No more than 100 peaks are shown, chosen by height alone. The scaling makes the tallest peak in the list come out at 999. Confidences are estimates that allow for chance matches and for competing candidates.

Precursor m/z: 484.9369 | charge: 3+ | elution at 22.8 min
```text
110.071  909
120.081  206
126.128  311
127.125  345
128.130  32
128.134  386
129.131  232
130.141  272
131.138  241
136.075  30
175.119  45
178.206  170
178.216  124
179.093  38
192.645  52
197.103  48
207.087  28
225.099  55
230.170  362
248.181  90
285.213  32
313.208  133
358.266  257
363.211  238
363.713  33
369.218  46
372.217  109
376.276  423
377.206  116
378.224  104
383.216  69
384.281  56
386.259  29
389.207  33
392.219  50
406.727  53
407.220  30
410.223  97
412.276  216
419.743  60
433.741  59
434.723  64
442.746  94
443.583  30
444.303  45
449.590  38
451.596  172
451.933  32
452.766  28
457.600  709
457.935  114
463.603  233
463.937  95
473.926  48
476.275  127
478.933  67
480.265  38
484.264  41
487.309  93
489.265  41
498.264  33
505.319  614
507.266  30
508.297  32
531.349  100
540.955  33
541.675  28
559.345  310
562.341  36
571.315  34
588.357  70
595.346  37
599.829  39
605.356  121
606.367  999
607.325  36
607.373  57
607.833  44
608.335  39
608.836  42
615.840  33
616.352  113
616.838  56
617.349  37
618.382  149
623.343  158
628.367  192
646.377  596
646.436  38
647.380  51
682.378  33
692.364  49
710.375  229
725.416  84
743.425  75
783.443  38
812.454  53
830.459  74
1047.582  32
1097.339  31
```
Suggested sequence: [TMT6plex]-M[Oxidation]VFSHTEK[TMT6plex] (99%)
Modified residues: a TMT 6/10/11-plex tag on the N-terminus, oxidation on M1 and a TMT 6/10/11-plex tag on K8
Elemental formula: C59[13C]8H107N13[15N]2O18S
Mass error: +2.8 ppm
Share of listed intensity explained: 69%
Taxon: Felis catus
Precursor neutral mass: 1451.789 Da
Annotation: 110.07 (imm H), 120.08 (imm F), 126.13 (reporter ion), 127.13 (reporter ion), 128.13 (reporter ion), 128.13 (reporter ion), 129.13 (reporter ion), 130.14 (reporter ion), 131.14 (reporter ion), 197.10 (internal SH-CO), 207.09 (internal SH-H2O), 225.10 (internal SH), 230.17 (intact tag), 358.27 (y_1-H2O), 363.21 (y_4-H2O^2), 363.71 (y_4-H2O^2+i), 372.22 (y_4^2), 376.28 (y_1), 377.21 (b_1), 406.73 (y_5-H2O^2), 407.22 (y_5-NH3^2), 412.28 (b_2-CH4SO), 463.60 (precursor-CH4SO^3), 463.94 (precursor-CH4SO^3+i), 476.28 (b_2), 478.93 (precursor-H2O^3), 480.27 (y_6-H2O^2), 487.31 (y_2-H2O), 489.27 (y_6^2), 505.32 (y_2), 559.35 (b_3-CH4SO), 588.36 (y_3-H2O), 595.35 (a_3), 606.37 (y_3), 607.37 (y_3+i), 623.34 (b_3), 646.38 (b_4-CH4SO), 647.38 (b_4-CH4SO+i), 682.38 (a_4), 692.36 (b_4-H2O), 710.38 (b_4), 725.42 (y_4-H2O), 743.43 (y_4), 812.45 (y_5-H2O), 830.46 (y_5)

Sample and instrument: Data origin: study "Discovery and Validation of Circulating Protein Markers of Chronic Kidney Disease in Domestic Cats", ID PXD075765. The sample originates from Felis catus. Digestion was done with trypsin. Instrument used: Orbitrap Fusion Lumos.